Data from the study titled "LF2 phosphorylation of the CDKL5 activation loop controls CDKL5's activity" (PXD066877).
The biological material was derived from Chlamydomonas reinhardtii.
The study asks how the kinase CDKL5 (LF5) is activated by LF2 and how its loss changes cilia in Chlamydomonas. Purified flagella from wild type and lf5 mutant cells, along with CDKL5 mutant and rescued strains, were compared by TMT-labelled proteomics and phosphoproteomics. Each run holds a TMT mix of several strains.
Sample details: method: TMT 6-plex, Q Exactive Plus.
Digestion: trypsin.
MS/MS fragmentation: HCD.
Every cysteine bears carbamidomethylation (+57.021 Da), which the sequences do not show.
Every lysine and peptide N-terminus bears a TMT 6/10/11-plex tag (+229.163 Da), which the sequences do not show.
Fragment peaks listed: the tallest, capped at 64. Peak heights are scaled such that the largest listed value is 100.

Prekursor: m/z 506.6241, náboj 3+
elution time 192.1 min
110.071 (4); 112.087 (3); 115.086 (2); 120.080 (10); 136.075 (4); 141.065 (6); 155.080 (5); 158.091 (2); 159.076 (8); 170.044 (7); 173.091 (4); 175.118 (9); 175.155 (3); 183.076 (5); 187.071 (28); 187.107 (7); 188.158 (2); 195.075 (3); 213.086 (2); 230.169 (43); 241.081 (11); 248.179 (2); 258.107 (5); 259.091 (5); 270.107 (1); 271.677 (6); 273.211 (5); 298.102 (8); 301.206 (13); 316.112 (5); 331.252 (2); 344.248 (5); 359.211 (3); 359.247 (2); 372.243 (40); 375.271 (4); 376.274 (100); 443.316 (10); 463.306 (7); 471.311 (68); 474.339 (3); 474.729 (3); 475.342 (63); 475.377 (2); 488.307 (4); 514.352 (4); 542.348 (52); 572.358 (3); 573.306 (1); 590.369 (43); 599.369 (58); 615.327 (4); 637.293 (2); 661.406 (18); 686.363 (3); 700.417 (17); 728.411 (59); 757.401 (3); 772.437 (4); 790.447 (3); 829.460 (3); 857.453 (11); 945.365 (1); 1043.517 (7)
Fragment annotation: [(376.274, "y1 +K"), (475.342, "y2 +V"), (590.369, "y3 +D"), (661.406, "y4 +A"), (790.447, "y5 +E"), (301.206, "b1 +A"), (372.243, "b2 +A"), (471.311, "b3 +V"), (542.348, "b4 +A"), (599.369, "b5 +G"), (728.411, "b6 +E"), (857.453, "b7 +E"), (1043.517, "b9 +AD"), (359.247, "y1-NH3"), (572.358, "y3-H2O"), (772.437, "y5-H2O"), (273.211, "a1"), (344.248, "a2"), (443.316, "a3"), (514.352, "a4"), (700.417, "a6"), (829.460, "a7"), (159.076, "internal GE-CO"), (187.071, "internal GE"), (241.081, "internal EE-H2O"), (258.107, "internal AGE"), (259.091, "internal EE"), (298.102, "internal GEE-H2O"), (316.112, "internal GEE"), (230.169, "whole tag")]
Peptide: AAVAGEEADVK, 99%
Modified residues: only the fixed ones; Calculated monoisotopic mass: 1516.8503 Da; Cleavages seen: 10 of 10; Protein's organism: Chlamydomonas reinhardtii; Measured neutral mass: 1516.850 Da